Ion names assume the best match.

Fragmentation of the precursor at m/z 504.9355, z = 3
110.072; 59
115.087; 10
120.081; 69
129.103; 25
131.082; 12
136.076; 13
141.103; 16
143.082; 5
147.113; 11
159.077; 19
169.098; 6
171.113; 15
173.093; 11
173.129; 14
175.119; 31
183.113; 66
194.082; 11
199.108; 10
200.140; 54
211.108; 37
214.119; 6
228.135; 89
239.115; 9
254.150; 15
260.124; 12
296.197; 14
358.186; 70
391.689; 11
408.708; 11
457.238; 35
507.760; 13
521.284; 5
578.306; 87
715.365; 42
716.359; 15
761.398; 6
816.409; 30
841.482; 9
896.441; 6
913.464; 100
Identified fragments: 175.119 -> y1 | 521.284 -> y4 | 578.306 -> y5 | 715.365 -> y6 | 358.186 -> y6^2+ | 816.409 -> y7 | 408.708 -> y7^2+ | 913.464 -> y8 | 457.238 -> y8^2+ | 507.760 -> y9^2+ | 228.135 -> b2 | 896.441 -> y8-NH3 | 211.108 -> b2-NH3 | 200.140 -> a2 | 131.082 -> internal SA-CO | 159.077 -> internal SA | 171.113 -> internal TP-CO | 173.093 -> internal AT | 199.108 -> internal TP | 239.115 -> internal TH | 260.124 -> internal SAT | 110.072 -> immonium H | 120.081 -> immonium F
Best match: LNLSATPTHGAQFR
Assignment confidence: 99%
Modified residues: none; Formula: C66H105N21O20; Backbone bonds with an ion: 8 of 13; Protein: Coatomer subunit delta (NCU00493, Q7RWT5); Measured neutral mass: 1511.785 Da; Stretches of unproven order: L1-N2, L3-A5, A11-F13

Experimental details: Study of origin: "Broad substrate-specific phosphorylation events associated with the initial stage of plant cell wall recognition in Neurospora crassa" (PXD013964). The biological material was derived from Neurospora crassa. Digested with trypsin. What were the spectra measured on? Q Exactive.